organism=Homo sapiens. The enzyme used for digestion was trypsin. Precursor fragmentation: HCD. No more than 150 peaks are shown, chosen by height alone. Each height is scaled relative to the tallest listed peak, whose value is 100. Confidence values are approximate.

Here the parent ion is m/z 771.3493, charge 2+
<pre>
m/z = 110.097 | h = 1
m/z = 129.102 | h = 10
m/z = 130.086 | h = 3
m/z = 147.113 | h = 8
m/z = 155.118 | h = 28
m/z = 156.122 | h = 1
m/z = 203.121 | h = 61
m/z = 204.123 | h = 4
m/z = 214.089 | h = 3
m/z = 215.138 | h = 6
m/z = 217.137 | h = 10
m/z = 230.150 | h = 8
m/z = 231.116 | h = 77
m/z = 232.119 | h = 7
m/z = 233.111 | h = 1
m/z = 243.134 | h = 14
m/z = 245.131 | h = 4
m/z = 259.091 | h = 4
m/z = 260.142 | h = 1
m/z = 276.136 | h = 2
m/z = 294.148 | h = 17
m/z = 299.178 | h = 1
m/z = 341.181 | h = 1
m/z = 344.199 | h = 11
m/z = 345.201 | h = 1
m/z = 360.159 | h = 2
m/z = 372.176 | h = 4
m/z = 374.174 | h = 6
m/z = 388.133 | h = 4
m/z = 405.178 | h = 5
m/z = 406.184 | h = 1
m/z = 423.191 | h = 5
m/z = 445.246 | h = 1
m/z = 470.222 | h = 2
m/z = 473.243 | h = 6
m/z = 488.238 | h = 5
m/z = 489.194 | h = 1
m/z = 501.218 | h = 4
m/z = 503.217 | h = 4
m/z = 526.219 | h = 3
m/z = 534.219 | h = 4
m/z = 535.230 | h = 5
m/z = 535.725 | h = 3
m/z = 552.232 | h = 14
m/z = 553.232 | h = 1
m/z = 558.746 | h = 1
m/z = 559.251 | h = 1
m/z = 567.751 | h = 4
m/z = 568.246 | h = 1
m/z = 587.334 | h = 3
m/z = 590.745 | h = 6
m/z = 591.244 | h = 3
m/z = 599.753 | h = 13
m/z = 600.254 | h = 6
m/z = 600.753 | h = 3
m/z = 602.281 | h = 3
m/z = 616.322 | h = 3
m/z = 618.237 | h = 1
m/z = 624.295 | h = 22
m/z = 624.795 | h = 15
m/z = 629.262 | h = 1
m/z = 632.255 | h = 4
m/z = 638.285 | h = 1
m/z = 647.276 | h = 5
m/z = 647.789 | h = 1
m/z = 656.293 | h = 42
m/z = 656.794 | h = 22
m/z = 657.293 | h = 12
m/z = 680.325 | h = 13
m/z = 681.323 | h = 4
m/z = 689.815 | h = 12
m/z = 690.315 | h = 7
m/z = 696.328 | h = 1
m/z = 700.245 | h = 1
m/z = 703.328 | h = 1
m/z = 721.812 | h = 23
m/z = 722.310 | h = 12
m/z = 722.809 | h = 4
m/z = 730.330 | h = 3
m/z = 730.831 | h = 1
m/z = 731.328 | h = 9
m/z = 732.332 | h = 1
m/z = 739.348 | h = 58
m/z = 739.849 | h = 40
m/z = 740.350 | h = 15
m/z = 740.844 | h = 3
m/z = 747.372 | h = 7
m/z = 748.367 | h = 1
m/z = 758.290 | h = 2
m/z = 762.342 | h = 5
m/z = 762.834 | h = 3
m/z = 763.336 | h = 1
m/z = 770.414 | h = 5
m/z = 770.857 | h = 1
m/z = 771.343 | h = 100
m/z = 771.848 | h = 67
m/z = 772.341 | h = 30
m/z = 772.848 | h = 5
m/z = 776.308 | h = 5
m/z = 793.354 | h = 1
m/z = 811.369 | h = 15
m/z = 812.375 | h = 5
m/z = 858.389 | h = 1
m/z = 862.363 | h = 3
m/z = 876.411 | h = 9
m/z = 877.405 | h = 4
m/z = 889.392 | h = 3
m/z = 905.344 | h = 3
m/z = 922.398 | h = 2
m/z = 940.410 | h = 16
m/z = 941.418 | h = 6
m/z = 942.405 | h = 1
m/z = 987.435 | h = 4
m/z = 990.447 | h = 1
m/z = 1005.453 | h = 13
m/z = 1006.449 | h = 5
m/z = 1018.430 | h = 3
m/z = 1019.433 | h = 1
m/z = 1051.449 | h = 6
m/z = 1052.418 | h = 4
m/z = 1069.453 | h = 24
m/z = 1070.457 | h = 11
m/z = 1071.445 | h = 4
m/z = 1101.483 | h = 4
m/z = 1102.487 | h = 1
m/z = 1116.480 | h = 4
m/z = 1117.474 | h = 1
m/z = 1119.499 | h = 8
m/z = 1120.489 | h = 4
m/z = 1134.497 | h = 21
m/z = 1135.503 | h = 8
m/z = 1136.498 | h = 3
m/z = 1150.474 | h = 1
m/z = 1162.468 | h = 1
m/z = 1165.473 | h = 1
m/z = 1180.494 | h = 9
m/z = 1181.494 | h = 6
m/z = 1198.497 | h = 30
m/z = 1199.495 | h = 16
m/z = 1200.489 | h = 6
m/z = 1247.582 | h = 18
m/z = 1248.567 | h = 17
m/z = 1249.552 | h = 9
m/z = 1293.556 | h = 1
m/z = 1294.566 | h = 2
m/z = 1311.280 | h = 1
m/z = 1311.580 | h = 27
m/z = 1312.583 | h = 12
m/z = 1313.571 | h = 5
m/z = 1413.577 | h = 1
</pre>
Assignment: VMIEEEMKEEM[Oxidation]K
Match probability: 99%
Next best: none close
Modifications: oxidation on M11
Elemental formula: C63H108N14O24S3
Monoisotopic mass: 1540.6823 Da
Matched intensity: 84%
Taxon: Homo sapiens
Neutral mass: 1540.684 Da
Annotated peaks: y1 (147.113), y2 (294.148), y3 (423.191), y4 (552.232), y5 (680.325), y6 (811.369), y7 (940.410), y8 (1069.453), y8++ (535.230), y9 (1198.497), y9++ (599.753), y10 (1311.580), y10++ (656.293), y11++ (721.812), b2 (231.116), b3 (344.199), b4 (473.243), b5 (602.281), b6 (731.328), b7 (862.363), b9 (1119.499), y1-H2O (129.102), y1-NH3 (130.086), y2-CH4SO (230.150), y2-H2O (276.136), y3-H2O (405.178), y4-CH4SO (488.238), y4-H2O (534.219), y6-CH4SO (747.372), y6-H2O (793.354), y7-CH4SO (876.411), y7-H2O (922.398), y8-CH4SO (1005.453), y8-H2O (1051.449), y8-NH3 (1052.418), y8-H2O++ (526.219), y9-CH4SO (1134.497), y9-H2O (1180.494), y9-CH4SO++ (567.751), y9-H2O++ (590.745), y10-CH4SO (1247.582), y10-CH4SO++ (624.295), y11-CH4SO++ (689.815), a2 (203.121), a4 (445.246), a6 (703.328), precursor-CH4SO++ (739.348), precursor-H2O++ (762.342), precursor-NH3++ (762.834), precursor++ (771.343), internal IE-CO (215.138), internal MI-CO (217.137), internal IE (243.134), internal MI (245.131), internal EE (259.091), internal MK (260.142), internal IEE (372.176), internal MIE (374.174), internal EEE (388.133), internal IEEE (501.218), internal MIEE (503.217), a2 iso1 (204.123), b2 iso1 (232.119), b3 iso1 (345.201), y3-H2O iso1 (406.184), y4 iso1 (553.232), y9-H2O++ iso1 (591.244), y9++ iso1 (600.254), y9++ iso2 (600.753), y10-CH4SO++ iso1 (624.795), y10++ iso1 (656.794), y10++ iso2 (657.293), y5 iso1 (681.323), y11-CH4SO++ iso1 (690.315), y11++ iso1 (722.310), y11++ iso2 (722.809), b6 iso1 (732.332), precursor-CH4SO++ iso1 (739.849), precursor-CH4SO++ iso2 (740.350), precursor-NH3++ iso1 (763.336), precursor++ iso1 (771.848), y6 iso1 (812.375), y7 iso1 (941.418), y8-CH4SO iso1 (1006.449), y8 iso1 (1070.457), y9-CH4SO iso1 (1135.503), y9-CH4SO iso2 (1136.498), y9-H2O iso1 (1181.494), y9 iso1 (1199.495), y9 iso2 (1200.489), y10 iso1 (1312.583)